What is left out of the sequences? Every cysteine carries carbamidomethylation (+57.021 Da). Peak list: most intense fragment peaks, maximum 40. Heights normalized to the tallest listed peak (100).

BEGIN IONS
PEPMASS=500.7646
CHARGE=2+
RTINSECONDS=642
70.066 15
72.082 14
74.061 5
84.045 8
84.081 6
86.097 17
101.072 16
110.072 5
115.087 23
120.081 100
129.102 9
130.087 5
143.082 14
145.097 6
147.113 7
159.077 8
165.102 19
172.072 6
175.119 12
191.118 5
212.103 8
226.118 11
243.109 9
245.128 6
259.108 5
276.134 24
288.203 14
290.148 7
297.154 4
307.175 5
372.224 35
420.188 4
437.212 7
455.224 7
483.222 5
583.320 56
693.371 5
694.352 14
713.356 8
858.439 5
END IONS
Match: AAFQPNPQK (99%)
PTMs: none; Molecular formula: C45H69N13O13; Calculated mass: 999.5138 Da; Error: +0.9 ppm; Cleavages seen: 5 of 8
Peaks accounted for: 147.113 y1 | 372.224 y3 | 583.320 y5 | 858.439 y7 | 143.082 b2 | 290.148 b3 | 129.102 y1-18 | 130.087 y1-17 | 694.352 y6-17 | 115.087 a2 | 212.103 int PN | 226.118 int QP | 276.134 int FQ | 437.212 int QPNP | 70.066 imm. P | 84.045 imm. Q-17 | 84.081 imm. K-17 | 101.072 imm. Q | 120.081 imm. F

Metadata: Taxon: Myxococcus xanthus DK 1622. The sample: strain: DK1622 derivative. Enzyme: trypsin. The mass spectrometer was Q Exactive.